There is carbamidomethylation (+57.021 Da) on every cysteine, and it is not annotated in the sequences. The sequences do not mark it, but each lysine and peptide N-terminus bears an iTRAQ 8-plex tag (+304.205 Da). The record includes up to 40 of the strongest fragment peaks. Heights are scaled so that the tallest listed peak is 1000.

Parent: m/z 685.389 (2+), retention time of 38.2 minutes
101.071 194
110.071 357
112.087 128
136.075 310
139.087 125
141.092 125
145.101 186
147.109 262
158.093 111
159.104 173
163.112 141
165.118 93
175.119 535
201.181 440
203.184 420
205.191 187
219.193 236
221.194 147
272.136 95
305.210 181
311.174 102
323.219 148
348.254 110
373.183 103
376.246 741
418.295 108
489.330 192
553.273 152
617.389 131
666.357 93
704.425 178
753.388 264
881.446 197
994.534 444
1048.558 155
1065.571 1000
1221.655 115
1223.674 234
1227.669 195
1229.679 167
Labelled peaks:
imm Q	101.071
imm R-NH3	112.087
imm Y	136.075
y1-NH3+	158.093
y1+	175.119
y2-NH3+	272.136
tag ion	305.210
a1+	348.254
y3-NH3+	373.183
b1+	376.246
b2+	489.330
y4+	553.273
b3+	617.389
y5+	666.357
b4+	704.425
y6+	753.388
y7+	881.446
y8+	994.534
Top hit: ALQSLYTNR
Certainty: near certain, 99%
Modifications: only the fixed ones; Share of listed intensity explained: 45%

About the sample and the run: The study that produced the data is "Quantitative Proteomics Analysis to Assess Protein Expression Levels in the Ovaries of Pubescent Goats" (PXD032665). The sample derives from Capra hircus. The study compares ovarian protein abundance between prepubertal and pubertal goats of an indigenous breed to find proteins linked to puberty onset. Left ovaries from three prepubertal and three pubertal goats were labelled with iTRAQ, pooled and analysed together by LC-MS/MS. Sample conditions: strain: Anhui white goat; material: ovary; itraq mix: prepubertal and pubertal ovaries. Peptides were produced with trypsin as the protease. The spectra were recorded on Q Exactive HF.